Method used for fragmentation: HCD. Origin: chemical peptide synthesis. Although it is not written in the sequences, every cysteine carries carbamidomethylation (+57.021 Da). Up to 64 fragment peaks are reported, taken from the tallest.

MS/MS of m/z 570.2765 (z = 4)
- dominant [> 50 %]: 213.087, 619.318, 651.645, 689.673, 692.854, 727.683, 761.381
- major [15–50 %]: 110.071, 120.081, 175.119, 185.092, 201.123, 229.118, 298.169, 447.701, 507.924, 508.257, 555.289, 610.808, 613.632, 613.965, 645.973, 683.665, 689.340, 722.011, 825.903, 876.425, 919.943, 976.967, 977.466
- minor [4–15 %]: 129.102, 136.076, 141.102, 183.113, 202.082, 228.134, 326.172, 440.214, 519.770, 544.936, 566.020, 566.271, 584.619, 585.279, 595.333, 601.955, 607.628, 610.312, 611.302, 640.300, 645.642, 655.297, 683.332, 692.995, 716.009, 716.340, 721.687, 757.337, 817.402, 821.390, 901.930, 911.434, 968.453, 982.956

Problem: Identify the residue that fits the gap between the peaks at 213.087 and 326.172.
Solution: The two peaks differ by 113.085; this matches leucine or isoleucine (L/I), residue mass 113.084.

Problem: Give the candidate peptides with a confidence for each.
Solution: PDLNSTEHFQASIQDYTRR
Match probability: 0.99
Competing matches: -

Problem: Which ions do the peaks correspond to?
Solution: y11++ 692.854 | b2+ 213.087 | y12++ 761.381 | y17+++ isotope 689.673 | y18+++ 727.683 | y10++ 619.318 | y16+++ 651.645 | y15+++ isotope 613.965 | int(SI) 201.123 | y4++ 298.169 | y15++ 919.943 | y16++ isotope 977.466 | a2+ 185.092 | y9++ 555.289 | y15+++ 613.632 | y14++ 876.425 | y17+++ 689.340 | y12+++ isotope 508.257 | y16++ 976.967 | y13++ 825.903 | imm. H 110.071 | y12+++ 507.924 | y10-NH3++ 610.808 | imm. F 120.081 | y1+ 175.119 | b8++ 447.701 | int(DL) 229.118 | precursor-NH3++++ isotope 566.271 | y4+ 595.333 | y14+++ 584.619 | b12-H2O++ 655.297 | y8++ 519.770 | b3+ 326.172 | precursor-NH3++++ 566.020 | y16-NH3++ 968.453 | int(LN) 228.134 | y6-NH3+ 821.390 | y15-NH3++ 911.434 | y10-H2O++ 610.312 | b4+ 440.214 | b7+ 757.337 | int(SI-H2O) 183.113 | imm. Y 136.076 | int(NS) 202.082

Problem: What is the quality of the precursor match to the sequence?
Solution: The calculated m/z equals 570.2766; accordingly, the error equals -0.2 ppm.

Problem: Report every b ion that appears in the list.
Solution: b2, b3, b4, b7 and b8.